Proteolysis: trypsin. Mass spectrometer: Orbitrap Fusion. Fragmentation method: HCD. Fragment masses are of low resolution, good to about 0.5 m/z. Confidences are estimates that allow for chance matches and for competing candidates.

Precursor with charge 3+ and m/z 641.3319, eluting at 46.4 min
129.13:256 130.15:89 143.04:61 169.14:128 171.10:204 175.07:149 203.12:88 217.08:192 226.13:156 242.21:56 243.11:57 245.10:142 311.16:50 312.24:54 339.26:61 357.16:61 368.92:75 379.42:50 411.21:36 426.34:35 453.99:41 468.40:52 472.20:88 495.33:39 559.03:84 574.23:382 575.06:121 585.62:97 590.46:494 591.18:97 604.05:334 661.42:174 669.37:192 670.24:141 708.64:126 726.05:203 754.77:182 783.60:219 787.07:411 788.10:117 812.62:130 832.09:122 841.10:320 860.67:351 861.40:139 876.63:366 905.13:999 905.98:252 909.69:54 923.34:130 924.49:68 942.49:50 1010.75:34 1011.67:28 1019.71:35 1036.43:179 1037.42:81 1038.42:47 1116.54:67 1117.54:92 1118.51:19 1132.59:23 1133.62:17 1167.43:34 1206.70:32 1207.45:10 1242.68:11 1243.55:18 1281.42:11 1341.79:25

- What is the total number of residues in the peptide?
  Residue count: 17.

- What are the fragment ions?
  1206.70 (y10), 604.05 (y10++), 726.05 (y12++), 783.60 (y13++), 841.10 (y14++), 876.63 (y15++), 905.13 (y16++), 171.10 (b2), 357.16 (b4), 472.20 (b5), 942.49 (b9), 129.13 (y1-H2O), 243.11 (y2-NH3), 339.26 (b4-H2O), 143.04 (a2), 669.37 (y11++ or b12-H2O++), 832.09 (b15++ or y14-H2O++)

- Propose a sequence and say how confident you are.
  LGADDIMPERQEGHLLK [0.99]

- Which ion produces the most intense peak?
  The ion at m/z 905.13 is y16++, corresponding to the last 16 residues (GADDIMPERQEGHLLK), charge 2+.

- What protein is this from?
  Oxysterol-binding protein (Osbpl7, A2A716), residues 40 to 56.